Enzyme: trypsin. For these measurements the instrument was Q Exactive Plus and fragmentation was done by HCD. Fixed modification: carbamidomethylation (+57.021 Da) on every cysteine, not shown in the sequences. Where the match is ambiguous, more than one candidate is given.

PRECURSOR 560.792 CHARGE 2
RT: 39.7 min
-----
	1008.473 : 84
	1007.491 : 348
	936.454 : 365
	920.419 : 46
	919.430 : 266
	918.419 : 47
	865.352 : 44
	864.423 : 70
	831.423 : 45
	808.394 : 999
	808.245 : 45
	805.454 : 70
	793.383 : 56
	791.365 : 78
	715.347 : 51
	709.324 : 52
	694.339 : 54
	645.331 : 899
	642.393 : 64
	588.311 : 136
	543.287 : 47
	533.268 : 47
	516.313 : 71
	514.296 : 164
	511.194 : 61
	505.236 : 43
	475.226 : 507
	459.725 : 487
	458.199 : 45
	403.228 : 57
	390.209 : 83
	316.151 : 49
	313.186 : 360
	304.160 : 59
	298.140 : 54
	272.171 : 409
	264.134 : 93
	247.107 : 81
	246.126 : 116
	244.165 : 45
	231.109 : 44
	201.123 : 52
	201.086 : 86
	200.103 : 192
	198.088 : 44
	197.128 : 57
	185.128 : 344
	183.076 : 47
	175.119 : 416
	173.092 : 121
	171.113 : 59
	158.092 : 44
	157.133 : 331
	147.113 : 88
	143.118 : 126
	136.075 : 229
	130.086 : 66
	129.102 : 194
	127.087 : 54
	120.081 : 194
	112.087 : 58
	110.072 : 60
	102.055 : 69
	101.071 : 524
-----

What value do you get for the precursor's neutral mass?
Taking the proton mass 1.00728 off the m/z and then multiplying by 2 gives 1119.569 Da.

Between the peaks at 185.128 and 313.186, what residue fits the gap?
gap=128.058; residue=glutamine (Q); residue mass=128.059

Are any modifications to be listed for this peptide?
No, nothing to report.

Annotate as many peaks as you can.
175.12 -> y1, 304.16 -> y2, 475.23 -> y4, 588.31 -> y5, 645.33 -> y6, 808.39 -> y7, 936.45 -> y8, 1007.49 -> y9, 185.13 -> b2, 313.19 -> b3, 533.27 -> b5, 158.09 -> y1-NH3, 458.20 -> y4-NH3, 791.37 -> y7-NH3, 919.43 -> y8-NH3, 459.73 -> y8-H2O^2+, 157.13 -> a2, 143.12 -> int GL-CO, 171.11 -> int GL, 200.10 -> int AQ, 101.07 -> Imm-Q, 102.06 -> Imm-E, 112.09 -> Imm-R-NH3, 136.08 -> Imm-Y

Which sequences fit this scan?
IAQYGLGNER [very strong, 99%]

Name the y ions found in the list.
y1, y2, y4, y5, y6, y7, y8 and y9.

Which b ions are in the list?
b2, b3 and b5.